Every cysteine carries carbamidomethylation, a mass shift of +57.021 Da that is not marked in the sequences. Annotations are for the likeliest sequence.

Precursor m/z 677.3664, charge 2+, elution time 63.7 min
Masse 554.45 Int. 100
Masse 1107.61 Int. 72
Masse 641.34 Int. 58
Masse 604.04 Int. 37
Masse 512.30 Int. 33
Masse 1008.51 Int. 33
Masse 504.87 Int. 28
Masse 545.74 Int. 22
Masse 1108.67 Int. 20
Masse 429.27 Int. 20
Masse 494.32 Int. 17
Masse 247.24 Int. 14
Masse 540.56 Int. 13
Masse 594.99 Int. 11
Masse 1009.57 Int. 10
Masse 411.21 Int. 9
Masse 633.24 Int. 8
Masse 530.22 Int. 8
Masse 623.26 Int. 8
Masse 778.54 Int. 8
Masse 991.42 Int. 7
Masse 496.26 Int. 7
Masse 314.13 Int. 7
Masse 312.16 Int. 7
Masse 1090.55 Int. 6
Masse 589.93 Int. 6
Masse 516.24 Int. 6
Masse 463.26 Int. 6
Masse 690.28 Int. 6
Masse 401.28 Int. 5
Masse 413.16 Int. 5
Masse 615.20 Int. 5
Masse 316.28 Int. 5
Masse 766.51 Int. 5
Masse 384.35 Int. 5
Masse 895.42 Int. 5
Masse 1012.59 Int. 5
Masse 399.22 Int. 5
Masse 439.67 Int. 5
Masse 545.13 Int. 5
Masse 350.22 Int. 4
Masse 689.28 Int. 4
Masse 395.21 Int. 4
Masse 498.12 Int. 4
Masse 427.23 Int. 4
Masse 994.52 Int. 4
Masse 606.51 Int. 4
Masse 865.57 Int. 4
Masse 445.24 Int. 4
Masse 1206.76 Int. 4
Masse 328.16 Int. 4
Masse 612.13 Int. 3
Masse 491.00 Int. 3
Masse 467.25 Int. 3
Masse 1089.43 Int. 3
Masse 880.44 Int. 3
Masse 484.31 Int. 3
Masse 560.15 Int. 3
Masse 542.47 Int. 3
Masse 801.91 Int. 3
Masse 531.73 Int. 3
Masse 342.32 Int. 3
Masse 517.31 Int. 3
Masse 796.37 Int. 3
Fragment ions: 247.24 -> y2 +VE, 1012.59 -> y9, 342.32 -> b3 +LVE, 429.27 -> b4 +S, 880.44 -> b8, 1008.51 -> b9 +Q, 504.87 -> b9++, 1107.61 -> b10 +V, 554.45 -> b10++, 1206.76 -> b11 +V, 604.04 -> b11++, 328.16 -> y3-H2O, 994.52 -> y9-H2O, 411.21 -> b4-H2O, 1090.55 -> b10-NH3, 594.99 -> b11-H2O++, 314.13 -> a3, 401.28 -> a4, 1009.57 -> b9 M+1, 1108.67 -> b10 M+1
Shortlist:
  LVESPKPEQVVE | 99%
Theoretical neutral mass: 1352.7187 Da
Precursor error: -0.4 ppm
Order taken from the database: L1-E3, P5-E8

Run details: The sample was sourced from Schizosaccharomyces pombe OY26. Cleavage enzyme: Glu-C. Mass spectrometer: LTQ Orbitrap Elite. Fragmentation method: CID. MS2 resolution: low (0.5 m/z tolerance).